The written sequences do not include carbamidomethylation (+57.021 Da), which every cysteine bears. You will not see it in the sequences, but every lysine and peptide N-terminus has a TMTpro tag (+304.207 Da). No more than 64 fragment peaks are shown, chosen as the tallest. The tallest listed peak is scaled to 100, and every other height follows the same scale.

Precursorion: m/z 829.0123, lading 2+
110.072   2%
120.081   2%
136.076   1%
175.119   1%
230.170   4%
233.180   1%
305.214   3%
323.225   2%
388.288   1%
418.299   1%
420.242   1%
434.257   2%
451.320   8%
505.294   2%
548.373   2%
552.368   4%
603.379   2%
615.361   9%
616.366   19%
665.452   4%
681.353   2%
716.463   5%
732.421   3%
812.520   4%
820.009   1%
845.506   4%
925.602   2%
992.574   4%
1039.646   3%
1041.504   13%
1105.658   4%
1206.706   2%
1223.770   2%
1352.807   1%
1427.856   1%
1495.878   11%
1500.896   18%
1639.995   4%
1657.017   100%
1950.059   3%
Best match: EALNLFLTK - near certain
PTMs: only the fixed ones | Monoisotopic mass: 1656.0107 Da | Bond coverage: 8 of 8 | Protein match: Myb-binding protein 1A (MYBBP1A, A0A9F5IQL3) | Position in protein: 1007-1015 | Order not shown by the fragments: none
Peak identities: [(1657.017, "precursor"), (451.320, "y1"), (845.506, "b5"), (552.368, "y2"), (992.574, "b6"), (1105.658, "b7"), (812.520, "y4"), (665.452, "y3"), (732.421, "b4"), (1039.646, "y6"), (305.214, "whole tag"), (434.257, "b1"), (120.081, "immonium F"), (505.294, "b2"), (603.379, "y8-H2O 2+"), (1223.770, "y8"), (1206.706, "b8"), (925.602, "y5"), (820.009, "precursor-H2O 2+")]

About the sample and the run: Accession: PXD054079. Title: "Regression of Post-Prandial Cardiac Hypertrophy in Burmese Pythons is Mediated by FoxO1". Source organism: Python bivittatus. The sample: material: heart ventricle tissue; mixed: pooled feeding timepoints (TMT multiplex). Proteins were proteolysed with trypsin. Instrument used: Q Exactive HF-X. The peak lists were processed by MaxQuant, which moves fragments of known charge to their 1+ m/z.